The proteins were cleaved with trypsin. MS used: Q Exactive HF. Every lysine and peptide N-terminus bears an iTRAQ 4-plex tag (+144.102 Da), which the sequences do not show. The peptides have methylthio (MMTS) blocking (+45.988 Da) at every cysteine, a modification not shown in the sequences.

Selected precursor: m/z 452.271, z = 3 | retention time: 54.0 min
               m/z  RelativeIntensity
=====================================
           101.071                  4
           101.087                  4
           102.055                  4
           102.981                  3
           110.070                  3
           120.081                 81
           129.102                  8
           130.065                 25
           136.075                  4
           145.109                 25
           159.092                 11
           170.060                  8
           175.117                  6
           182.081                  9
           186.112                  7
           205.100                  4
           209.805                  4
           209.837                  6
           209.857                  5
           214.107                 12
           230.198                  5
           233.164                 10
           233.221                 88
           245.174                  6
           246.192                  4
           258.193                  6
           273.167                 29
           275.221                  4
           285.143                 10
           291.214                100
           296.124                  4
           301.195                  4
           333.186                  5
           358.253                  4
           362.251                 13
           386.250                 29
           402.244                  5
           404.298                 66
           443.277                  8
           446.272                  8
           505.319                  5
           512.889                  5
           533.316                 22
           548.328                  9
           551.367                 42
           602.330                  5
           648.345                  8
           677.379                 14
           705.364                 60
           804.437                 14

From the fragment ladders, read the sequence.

Precursor: m/z 452.271; charge: 3+; neutral mass: 1353.791 Da.

y series, read from the C-terminus, starting from water plus a proton (19.018):
y1 291.214: +272.196 = K(+144.10)
y2 404.298: +113.084 = L/I
y3 551.367: +147.069 = F
The whole peptide (MH+) lies 803.43 above the last y ion, matching unidentified residues

We read the b series from the N-terminus, starting from a proton (1.007):
b1 273.167: +272.160 = Q with the terminal +144.10
b2 386.250: +113.083 = L/I
b3 533.316: +147.066 = F
b4 648.345: +115.029 = possibly D
b5 705.364: +57.019 = G
b6 804.437: +99.073 = V
Taking water and the last b ion from MH+ leaves 532.35 = unidentified residues

Sequence with mass gaps: QLF[115.029 Da]GVFLK. L stands for leucine or isoleucine, which have the same mass.

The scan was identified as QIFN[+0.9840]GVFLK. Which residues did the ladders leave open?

Gap 115.029 -> N[+0.9840] (115.027)
Total: 1353.790 Da calculated, 1353.791 Da from the precursor.

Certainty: confident, 99%
Peak annotations:
101.07  Q immonium
120.08  F immonium
145.11  whole tag
245.17  a1
273.17  b1
291.21  y1
358.25  a2
386.25  b2
404.30  y2
446.27  precursor-H2O+++
505.32  a3
533.32  b3
551.37  y3
648.35  b4
705.36  b5
804.44  b6